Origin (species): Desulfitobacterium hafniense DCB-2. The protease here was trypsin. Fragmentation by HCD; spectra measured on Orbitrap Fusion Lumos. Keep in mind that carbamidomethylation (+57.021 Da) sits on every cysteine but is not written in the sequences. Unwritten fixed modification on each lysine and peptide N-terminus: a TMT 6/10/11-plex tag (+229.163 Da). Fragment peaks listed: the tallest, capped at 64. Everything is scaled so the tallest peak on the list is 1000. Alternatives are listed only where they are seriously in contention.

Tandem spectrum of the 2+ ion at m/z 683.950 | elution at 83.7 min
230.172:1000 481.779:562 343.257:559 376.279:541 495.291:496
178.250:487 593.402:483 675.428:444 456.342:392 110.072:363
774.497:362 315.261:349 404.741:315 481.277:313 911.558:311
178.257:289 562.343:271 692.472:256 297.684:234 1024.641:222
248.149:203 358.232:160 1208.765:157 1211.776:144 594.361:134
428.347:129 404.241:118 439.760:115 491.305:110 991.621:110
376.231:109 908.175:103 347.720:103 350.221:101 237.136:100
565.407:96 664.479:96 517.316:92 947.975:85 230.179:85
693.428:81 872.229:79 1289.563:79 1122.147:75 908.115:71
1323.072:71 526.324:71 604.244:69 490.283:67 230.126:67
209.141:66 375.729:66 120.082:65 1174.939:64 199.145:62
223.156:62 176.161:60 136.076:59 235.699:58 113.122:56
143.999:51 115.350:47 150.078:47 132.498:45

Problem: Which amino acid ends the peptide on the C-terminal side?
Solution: Lysine, i.e. K.

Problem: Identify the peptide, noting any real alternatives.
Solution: LIHVIADK, 0.99

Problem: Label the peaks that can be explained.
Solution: 376.279 = y(1); 491.305 = y(2); 562.343 = y(3); 675.428 = y(4); 774.497 = y(5); 911.558 = y(6); 1024.641 = y(7); 343.257 = b(1); 456.342 = b(2); 593.402 = b(3); 692.472 = b(4); 991.621 = b(7); 315.261 = a(1); 428.347 = a(2); 565.407 = a(3); 664.479 = a(4); 209.141 = internal HV-CO; 237.136 = internal HV; 350.221 = internal IHV; 110.072 = Imm-H; 230.172 = tag ion

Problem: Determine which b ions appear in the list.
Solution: b1, b2, b3, b4 and b7.

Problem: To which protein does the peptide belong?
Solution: Alpha-1,4 glucan phosphorylase (Dhaf_3199, B8G1G6), residues 599 to 606.

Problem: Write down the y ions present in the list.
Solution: y1, y2, y3, y4, y5, y6 and y7.